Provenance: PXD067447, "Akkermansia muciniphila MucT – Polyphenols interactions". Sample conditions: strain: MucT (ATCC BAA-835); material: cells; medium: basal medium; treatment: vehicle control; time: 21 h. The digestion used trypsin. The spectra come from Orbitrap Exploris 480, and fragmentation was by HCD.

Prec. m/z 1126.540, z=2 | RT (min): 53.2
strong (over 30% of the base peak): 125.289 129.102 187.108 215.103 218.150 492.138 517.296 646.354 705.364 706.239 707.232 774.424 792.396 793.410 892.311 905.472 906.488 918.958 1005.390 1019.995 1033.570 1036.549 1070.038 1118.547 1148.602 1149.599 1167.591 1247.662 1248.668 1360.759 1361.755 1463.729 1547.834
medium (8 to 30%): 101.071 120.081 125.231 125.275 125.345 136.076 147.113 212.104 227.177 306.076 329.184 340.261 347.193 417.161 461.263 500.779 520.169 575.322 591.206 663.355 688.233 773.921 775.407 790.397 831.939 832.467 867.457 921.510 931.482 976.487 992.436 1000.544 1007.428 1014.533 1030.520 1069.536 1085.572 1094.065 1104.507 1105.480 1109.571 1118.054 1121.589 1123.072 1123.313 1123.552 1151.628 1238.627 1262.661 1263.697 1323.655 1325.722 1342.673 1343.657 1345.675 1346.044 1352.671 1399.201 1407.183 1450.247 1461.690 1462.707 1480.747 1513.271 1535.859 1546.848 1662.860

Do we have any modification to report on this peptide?
No modification to report.

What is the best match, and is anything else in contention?
1. DVSDCADWLVDKLSGMGLEAK (99%)

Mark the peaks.
129.10 [y1-H2O], 147.11 [y1], 187.11 [a2], 215.10 [b2], 218.15 [y2], 306.08 [internal SDC], 329.18 [y3-H2O], 347.19 [y3], 417.16 [b4], 517.30 [y5], 520.17 [b5], 591.21 [b6], 688.23 [b7-H2O], 705.36 [y7], 706.24 [b7], 773.92 [y14++], 792.40 [y8], 892.31 [b8], 905.47 [y9], 1005.39 [b9], 1033.57 [y10], 1148.60 [y11], 1149.60 [y11 M+1], 1247.66 [y12], 1248.67 [y12 M+1], 1360.76 [y13], 1361.76 [y13 M+1], 1546.85 [y14]
Probably co-isolated: GTAQNPDVYFQGRETVNRFYEATPAIVQNAMDKFAELTGR (4+), giving 646.35 [y6], 921.51 [y8], 1036.55 [y9], 1167.59 [y10], 1238.63 [y11], 1352.67 [y12]